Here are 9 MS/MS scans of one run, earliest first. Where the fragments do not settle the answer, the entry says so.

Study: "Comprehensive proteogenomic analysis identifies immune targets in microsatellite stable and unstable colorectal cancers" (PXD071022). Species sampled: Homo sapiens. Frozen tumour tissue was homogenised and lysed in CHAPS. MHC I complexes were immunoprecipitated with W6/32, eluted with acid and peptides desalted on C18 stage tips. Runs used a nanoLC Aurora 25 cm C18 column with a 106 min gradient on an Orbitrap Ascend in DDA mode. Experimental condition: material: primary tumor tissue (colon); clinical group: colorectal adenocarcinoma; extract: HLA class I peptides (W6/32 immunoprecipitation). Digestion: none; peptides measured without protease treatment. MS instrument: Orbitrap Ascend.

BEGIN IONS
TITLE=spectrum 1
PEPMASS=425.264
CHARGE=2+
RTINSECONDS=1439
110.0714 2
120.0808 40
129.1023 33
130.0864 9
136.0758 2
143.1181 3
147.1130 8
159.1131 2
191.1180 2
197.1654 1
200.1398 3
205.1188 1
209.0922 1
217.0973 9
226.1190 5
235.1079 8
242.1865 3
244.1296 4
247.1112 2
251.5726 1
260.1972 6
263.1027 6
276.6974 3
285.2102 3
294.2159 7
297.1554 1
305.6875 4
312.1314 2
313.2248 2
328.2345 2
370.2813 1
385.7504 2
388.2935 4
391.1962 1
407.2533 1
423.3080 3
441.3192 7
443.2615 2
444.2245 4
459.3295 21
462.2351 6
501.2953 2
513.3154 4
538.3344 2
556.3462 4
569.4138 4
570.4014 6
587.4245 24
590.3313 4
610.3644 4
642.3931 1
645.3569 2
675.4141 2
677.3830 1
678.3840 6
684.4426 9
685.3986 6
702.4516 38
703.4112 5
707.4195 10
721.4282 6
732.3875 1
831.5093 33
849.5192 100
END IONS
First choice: FDKAKLK, 0.90
Elemental formula: C40H68N10O10; Observed mass: 848.513 Da
Fragment annotation: y1 +K 147.1130 | y2 +L 260.1972 | y3 +K 388.2935 | y4 +A 459.3295 | y5 +K 587.4245 | y5²⁺ 294.2159 | y6 +D 702.4516 | b2 +FD 263.1027 | b3 +K 391.1962 | b4 +A 462.2351 | b5 +K 590.3313 | b6 +L 703.4112 | y1-H2O 129.1023 | y1-NH3 130.0864 | y2-H2O 242.1865 | y3-H2O 370.2813 | y4-H2O 441.3192 | y5-NH3 570.4014 | y6-H2O 684.4426 | b4-H2O 444.2245 | b6-H2O 685.3986 | a2 235.1079 | prec 849.5192 | internal KA 200.1398 | internal DK 244.1296 | internal AKL 313.2248 | internal KAK 328.2345 | internal DKAK 443.2615 | immonium F 120.0808

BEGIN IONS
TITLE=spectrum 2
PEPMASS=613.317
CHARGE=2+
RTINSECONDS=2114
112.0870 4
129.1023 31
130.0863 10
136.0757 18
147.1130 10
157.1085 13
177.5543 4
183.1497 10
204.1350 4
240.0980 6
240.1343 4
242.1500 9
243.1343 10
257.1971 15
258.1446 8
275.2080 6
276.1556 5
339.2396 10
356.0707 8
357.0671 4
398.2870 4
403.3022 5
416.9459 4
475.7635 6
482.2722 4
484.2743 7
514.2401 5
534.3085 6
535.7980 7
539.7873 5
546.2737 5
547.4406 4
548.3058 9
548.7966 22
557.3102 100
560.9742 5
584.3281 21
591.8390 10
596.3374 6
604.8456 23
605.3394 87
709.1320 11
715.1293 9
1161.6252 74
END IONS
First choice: unidentified
Observed mass: 1224.619 Da

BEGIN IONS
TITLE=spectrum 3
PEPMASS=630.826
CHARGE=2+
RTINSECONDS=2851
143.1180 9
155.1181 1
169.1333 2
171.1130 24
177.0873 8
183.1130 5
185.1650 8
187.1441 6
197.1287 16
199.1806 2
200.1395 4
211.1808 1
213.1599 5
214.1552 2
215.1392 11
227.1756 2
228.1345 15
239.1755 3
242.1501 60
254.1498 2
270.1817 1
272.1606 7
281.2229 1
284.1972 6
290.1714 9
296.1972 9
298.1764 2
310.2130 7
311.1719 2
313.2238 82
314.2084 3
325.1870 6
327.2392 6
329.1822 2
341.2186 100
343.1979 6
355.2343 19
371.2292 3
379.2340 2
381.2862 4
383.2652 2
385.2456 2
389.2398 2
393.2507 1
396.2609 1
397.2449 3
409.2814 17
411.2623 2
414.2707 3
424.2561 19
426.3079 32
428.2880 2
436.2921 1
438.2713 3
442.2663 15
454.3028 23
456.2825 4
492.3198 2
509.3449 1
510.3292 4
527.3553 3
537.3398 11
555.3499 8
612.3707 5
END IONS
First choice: unknown
Observed mass: 1259.637 Da

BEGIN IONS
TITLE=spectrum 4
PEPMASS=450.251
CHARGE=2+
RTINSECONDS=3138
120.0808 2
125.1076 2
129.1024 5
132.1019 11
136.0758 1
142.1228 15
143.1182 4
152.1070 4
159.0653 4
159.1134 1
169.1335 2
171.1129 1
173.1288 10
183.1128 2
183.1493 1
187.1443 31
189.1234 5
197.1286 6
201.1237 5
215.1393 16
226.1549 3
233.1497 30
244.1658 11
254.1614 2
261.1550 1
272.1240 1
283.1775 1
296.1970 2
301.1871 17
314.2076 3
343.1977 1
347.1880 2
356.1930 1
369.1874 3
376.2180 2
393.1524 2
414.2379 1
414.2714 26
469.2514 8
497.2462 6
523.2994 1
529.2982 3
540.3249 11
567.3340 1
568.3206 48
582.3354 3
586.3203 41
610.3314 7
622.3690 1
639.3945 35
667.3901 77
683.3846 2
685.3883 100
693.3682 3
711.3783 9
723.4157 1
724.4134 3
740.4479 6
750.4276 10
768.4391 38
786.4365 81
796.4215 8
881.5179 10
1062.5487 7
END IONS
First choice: RPDQLTGL, 0.90
Elemental formula: C38H66N12O13; Observed mass: 898.487 Da
Fragment annotation: y1 +L 132.1019 | y2 +G 189.1234 | b2 +RP 254.1614 | b3 +D 369.1874 | b4 +Q 497.2462 | b5 +L 610.3314 | b6 +T 711.3783 | b6²⁺ 356.1930 | y2-H2O 171.1129 | b6-H2O 693.3682 | b6-H2O²⁺ 347.1880 | a4 469.2514 | a5 582.3354 | a6 683.3846

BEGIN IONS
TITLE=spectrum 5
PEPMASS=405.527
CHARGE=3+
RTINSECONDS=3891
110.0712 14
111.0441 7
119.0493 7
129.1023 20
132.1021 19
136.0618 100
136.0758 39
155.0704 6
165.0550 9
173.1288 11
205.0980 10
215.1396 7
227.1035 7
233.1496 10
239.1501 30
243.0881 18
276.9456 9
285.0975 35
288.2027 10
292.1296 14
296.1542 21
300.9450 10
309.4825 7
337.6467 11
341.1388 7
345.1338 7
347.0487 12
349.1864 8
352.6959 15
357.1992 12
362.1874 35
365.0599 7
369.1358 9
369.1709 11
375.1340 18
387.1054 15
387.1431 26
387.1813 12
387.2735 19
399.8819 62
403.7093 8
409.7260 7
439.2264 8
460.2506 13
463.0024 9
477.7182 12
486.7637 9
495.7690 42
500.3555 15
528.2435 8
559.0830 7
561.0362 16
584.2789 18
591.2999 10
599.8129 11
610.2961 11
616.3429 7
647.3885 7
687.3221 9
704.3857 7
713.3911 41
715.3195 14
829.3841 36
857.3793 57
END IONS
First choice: no confident match
Observed mass: 1213.559 Da

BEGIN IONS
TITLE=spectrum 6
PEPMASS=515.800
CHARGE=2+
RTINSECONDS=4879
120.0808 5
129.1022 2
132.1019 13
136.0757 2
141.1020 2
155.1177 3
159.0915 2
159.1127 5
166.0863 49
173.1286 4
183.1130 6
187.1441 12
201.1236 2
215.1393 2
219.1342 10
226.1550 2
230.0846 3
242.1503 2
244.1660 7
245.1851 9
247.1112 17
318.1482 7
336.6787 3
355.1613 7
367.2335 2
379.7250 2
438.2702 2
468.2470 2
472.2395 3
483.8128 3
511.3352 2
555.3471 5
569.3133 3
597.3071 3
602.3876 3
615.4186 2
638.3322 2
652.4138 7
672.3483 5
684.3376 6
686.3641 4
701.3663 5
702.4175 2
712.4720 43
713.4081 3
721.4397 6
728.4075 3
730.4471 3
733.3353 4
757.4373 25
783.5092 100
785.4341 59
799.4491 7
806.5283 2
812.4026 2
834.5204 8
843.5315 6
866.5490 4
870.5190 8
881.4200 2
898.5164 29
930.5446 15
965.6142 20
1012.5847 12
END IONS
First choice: no peptide assigned
Observed mass: 1029.585 Da
Several fragments fit a peptide of similar m/z: VM(ox)APRTLLL (2+), giving y1 132.1019 | y2 245.1851 | b2 247.1112 | b3 318.1482 | y5 615.4186 | b6 672.3483 | y6 712.4720 | y7 783.5092 | b7 785.4341 | b8 898.5164 | y8 930.5446

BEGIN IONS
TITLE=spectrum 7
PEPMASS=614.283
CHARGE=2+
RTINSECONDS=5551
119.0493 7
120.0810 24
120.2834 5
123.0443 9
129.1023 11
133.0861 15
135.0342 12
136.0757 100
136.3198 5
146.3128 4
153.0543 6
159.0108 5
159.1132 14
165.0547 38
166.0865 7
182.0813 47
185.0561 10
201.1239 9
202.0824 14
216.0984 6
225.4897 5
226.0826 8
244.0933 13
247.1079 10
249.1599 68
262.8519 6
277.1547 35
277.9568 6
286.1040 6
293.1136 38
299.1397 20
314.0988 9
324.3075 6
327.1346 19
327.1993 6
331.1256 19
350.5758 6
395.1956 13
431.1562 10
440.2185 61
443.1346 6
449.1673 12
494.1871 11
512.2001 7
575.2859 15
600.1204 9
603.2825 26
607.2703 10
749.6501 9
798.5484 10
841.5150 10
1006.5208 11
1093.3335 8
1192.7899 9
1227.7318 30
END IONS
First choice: YLYYISNEY, 0.90
Elemental formula: C60H78N10O18; Observed mass: 1226.551 Da
Fragment annotation: y1 +Y 182.0813 | y4 +SNE 512.2001 | b2 +YL 277.1547 | b3 +Y 440.2185 | b4 +Y 603.2825 | y2-H2O 293.1136 | y4-H2O 494.1871 | y5-H2O 607.2703 | a2 249.1599 | a4 575.2859 | internal IS 201.1239 | internal SN 202.0824 | internal NE-CO 216.0984 | internal NE-H2O 226.0826 | internal NE 244.0933 | internal YY-CO 299.1397 | internal YY 327.1346 | internal SNE 331.1256 | immonium Y 136.0757

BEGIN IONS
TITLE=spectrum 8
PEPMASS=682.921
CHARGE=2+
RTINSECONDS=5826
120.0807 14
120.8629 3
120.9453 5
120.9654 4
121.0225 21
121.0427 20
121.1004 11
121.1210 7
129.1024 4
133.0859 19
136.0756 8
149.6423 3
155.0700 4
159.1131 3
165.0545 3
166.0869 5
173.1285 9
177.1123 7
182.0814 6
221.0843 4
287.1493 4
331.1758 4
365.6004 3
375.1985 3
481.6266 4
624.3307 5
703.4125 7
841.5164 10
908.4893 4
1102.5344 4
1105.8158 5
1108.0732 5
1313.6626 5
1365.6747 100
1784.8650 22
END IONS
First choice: none found
Observed mass: 1363.827 Da

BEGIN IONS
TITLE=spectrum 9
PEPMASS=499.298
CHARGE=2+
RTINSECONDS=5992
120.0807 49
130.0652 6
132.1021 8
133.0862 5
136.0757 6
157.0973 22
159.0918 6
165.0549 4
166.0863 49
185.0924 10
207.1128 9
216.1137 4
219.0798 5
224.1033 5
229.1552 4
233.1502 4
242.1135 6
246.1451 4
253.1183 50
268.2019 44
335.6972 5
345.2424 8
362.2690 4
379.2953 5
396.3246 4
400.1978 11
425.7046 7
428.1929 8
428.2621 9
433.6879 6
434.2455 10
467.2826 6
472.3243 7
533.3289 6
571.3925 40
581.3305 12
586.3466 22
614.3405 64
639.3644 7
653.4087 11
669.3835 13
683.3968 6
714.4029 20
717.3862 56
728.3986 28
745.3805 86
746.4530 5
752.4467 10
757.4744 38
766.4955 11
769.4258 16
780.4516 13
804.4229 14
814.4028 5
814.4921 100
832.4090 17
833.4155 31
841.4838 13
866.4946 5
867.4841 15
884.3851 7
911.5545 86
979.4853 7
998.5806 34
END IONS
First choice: unassigned
Observed mass: 996.581 Da
Several fragments fit a peptide of similar m/z: SPGWVRLAL (2+), giving y1 132.1021 | b2 185.0924 | b3 242.1135 | b4 428.1929 | y4 472.3243 | y5 571.3925 | y6 757.4744 | y7 814.4921 | b8 867.4841